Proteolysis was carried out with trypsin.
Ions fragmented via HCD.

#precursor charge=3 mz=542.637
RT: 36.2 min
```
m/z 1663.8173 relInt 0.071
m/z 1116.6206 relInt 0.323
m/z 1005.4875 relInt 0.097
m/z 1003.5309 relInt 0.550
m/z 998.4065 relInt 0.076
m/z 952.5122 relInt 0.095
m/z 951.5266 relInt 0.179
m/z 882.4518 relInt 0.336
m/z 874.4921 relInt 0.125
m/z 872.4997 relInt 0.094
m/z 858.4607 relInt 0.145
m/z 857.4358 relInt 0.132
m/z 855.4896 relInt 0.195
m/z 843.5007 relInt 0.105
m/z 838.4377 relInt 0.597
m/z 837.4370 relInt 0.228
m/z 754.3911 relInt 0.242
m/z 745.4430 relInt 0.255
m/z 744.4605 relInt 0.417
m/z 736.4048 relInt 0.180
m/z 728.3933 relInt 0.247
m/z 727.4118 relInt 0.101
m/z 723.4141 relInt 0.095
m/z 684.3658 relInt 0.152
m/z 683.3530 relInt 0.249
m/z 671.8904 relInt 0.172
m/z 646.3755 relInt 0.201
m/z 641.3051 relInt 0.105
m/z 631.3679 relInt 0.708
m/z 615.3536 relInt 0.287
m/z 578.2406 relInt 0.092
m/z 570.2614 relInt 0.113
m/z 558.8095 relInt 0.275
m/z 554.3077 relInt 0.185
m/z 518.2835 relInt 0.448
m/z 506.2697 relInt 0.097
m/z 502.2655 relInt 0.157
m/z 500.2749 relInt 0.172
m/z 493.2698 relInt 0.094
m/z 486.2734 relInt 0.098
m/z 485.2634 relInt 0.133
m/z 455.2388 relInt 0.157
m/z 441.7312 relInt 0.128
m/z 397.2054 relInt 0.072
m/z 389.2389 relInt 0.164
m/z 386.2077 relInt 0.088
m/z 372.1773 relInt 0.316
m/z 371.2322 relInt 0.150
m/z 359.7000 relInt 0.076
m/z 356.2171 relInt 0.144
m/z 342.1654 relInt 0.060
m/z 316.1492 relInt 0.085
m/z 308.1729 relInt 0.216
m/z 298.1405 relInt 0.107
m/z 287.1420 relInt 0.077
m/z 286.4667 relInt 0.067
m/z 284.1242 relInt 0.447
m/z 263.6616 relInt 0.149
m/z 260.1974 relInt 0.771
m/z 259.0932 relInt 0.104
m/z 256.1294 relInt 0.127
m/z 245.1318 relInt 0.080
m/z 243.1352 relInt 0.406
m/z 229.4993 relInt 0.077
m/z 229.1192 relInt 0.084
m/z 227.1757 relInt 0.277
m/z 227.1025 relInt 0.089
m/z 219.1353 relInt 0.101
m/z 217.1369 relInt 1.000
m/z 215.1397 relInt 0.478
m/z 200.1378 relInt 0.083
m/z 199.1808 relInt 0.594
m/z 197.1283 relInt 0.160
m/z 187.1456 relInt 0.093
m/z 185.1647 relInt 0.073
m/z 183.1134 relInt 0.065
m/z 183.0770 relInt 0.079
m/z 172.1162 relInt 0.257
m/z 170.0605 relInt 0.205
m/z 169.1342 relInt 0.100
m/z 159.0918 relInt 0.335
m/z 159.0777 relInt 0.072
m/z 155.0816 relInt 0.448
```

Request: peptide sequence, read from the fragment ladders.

Precursor m/z 542.637, charge 3+, neutral mass 1624.889 Da.

y fragments, read from the C-terminus, starting with one water and one proton (19.018):
y2 260.1974: +241.1796 = maybe K + L/I; order not shown
y3 389.2389: +129.0415 = E
y4 518.2835: +129.0446 = E
y5 646.3755: +128.0920 = K
y6 745.4430: +99.0675 = V
y7 874.4921: +129.0491 = E
y8 1003.5309: +129.0388 = E
y9 1116.6206: +113.0897 = L/I
Gap between the last y ion and the whole peptide (MH+): 509.28 = a stretch that the mass alone does not identify

b series, N-terminal end first, starting from the mass of a proton (1.007):
b2 155.0816: +154.0743 = maybe G + P; order not shown
b3 284.1242: +129.0426 = E
b4 397.2054: +113.0812 = L/I

From b 397.2054, y 1116.6206 and the neutral mass: 113.08 = L/I

The steps fix [gap 154.0743]ELLLEEVKEE[gap 241.1796], where a mass stands for residues that they leave open. L = Leu or Ile.

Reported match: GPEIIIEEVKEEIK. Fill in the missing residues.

GP accounts for the 154.0743 gap (calc. 154.074).
IK accounts for the 241.1796 gap (calc. 241.179).
Its calculated mass is 1624.892 Da, and the precursor gives 1624.889.

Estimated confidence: 85%
Other possibilities: IGHFVEAQILEELK, probability 15%
Fragment assignments (top candidate):
y2 260.1974
y8 1003.5309
b2 155.0816
y4 518.2835
b3 284.1242
y9 1116.6206
internal IEE 372.1773
y10^2 615.3536
y9^2 558.8095
y6 745.4430
y5 646.3755
y12^2 736.4048
y11^2 671.8904
y4-H2O 500.2749
y3 389.2389
y8^2 502.2655
y3-H2O 371.2322
internal EII 356.2171
internal IIEE 485.2634
a3 256.1294
y7 874.4921
y12-H2O^2 727.4118
y8-H2O^2 493.2698
b4 397.2054